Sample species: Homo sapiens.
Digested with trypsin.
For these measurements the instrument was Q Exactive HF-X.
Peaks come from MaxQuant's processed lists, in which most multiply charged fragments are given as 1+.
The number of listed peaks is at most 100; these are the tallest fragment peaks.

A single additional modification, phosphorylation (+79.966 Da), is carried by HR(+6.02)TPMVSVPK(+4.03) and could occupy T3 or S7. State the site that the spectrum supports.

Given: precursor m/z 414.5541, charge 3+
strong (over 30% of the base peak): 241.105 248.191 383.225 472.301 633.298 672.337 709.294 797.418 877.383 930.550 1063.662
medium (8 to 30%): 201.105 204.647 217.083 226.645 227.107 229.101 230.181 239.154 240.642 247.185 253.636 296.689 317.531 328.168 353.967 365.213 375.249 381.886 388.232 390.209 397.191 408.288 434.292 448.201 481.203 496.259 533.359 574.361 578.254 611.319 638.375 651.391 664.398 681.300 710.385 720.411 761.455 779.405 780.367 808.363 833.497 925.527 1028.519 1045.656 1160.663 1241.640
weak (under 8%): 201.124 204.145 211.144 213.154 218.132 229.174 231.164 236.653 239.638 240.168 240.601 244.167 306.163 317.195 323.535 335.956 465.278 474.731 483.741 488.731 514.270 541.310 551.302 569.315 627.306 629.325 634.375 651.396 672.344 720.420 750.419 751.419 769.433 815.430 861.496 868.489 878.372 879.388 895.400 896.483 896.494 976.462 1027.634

The modification is on T3: HR(+6.02)T(+79.97)PMVSVPK(+4.03). The evidence from b3++ at 241.105, b5 at 709.294 and b6 at 808.363 fits T3 and not S7.

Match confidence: 0.99
Fragment annotation: 877.38 b7-H2O, 248.19 y2, 383.23 b3-H3PO4, 797.42 b7-H3PO4, 709.29 b5, 241.11 b3++, 808.36 b6, 780.37 a6, 761.46 y7, 681.30 a5, 230.18 y2-H2O, 448.20 b7++, 533.36 y5, 578.25 b4, 481.20 b3, 328.17 int. PMV, 1241.64 precursor, 240.64 b4-H3PO4++, 664.40 y6, 611.32 b5-H3PO4, 434.29 y4, 710.39 b6-H3PO4, 878.37 b7-NH3, 488.73 b8-H2O++, 306.16 b5-H3PO4++, 895.40 b7, 514.27 int. PMVSV, 896.48 b8-H3PO4, 231.16 y2-NH3, 976.46 b8-H2O